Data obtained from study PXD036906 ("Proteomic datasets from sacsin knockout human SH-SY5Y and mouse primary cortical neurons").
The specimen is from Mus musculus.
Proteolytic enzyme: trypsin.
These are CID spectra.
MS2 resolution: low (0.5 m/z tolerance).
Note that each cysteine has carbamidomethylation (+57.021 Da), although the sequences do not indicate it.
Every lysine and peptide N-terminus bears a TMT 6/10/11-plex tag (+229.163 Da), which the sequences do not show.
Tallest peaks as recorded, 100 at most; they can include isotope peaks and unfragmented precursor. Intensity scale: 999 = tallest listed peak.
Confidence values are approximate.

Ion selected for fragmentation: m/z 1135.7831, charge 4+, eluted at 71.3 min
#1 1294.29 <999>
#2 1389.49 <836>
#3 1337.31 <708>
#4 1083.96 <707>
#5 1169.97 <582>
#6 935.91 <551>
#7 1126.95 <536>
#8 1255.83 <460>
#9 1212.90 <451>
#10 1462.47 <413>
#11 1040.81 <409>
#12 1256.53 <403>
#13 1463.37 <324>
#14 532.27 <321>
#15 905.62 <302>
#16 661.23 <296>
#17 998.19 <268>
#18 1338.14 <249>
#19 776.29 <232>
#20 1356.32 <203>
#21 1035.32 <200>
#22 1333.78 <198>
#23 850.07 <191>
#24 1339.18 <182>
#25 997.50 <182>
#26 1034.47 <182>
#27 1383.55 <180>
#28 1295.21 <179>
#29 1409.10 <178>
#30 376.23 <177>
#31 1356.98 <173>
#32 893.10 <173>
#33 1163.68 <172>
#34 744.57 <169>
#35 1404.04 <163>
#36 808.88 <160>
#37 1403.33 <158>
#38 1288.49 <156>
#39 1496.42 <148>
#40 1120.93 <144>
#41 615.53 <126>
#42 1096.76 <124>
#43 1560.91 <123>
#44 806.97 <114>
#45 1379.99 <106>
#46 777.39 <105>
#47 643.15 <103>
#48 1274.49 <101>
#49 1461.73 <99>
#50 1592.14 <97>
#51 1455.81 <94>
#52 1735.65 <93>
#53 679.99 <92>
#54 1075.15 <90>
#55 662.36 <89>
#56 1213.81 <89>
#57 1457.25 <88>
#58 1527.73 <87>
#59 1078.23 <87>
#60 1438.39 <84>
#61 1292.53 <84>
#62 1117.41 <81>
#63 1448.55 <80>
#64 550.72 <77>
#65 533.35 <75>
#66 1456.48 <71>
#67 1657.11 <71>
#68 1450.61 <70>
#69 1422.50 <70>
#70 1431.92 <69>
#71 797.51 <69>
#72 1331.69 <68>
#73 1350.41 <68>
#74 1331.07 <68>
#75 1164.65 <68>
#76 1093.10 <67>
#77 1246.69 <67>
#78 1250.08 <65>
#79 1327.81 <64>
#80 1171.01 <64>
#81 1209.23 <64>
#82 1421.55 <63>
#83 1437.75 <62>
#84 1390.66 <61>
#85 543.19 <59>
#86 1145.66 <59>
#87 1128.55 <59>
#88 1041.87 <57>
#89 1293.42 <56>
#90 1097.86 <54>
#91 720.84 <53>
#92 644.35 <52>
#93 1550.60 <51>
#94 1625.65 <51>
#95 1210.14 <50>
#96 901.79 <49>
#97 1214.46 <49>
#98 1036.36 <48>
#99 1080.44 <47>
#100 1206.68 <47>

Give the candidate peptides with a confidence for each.
SPEAKEEEEEGEKEEEEEGQEEEEEEDEGVK
Chance of being right: 99%
Runners-up: none found

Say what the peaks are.
376.23 (y1), 532.27 (y3), 533.35 (y3 13C), 543.19 (b3), 550.72 (b6 2+), 615.53 (b7 2+), 661.23 (y4), 662.36 (y4 13C), 679.99 (b8 2+), 744.57 (b9 2+), 776.29 (y5), 777.39 (y5 13C), 806.97 (b15 3+), 808.88 (b10 2+), 901.79 (b12 2+), 905.62 (y6), 935.91 (b18 3+), 997.50 (y15 2+ or b20 3+), 1034.47 (y7), 1040.81 (b21 3+), 1080.44 (b13 2+), 1117.41 (y17-H2O 2+), 1126.95 (y17 2+), 1163.68 (y8 or b24-H2O 3+), 1212.90 (b25 3+), 1255.83 (b26 3+), 1274.49 (y9-H2O or b16 2+), 1292.53 (y9), 1293.42 (y9 13C), 1294.29 (b27 3+), 1337.31 (b28 3+), 1403.33 (b18 2+), 1421.55 (y10), 1431.92 (b19 2+), 1462.47 (y21 2+), 1550.60 (y11), 1592.14 (y23 2+), 1735.65 (y13)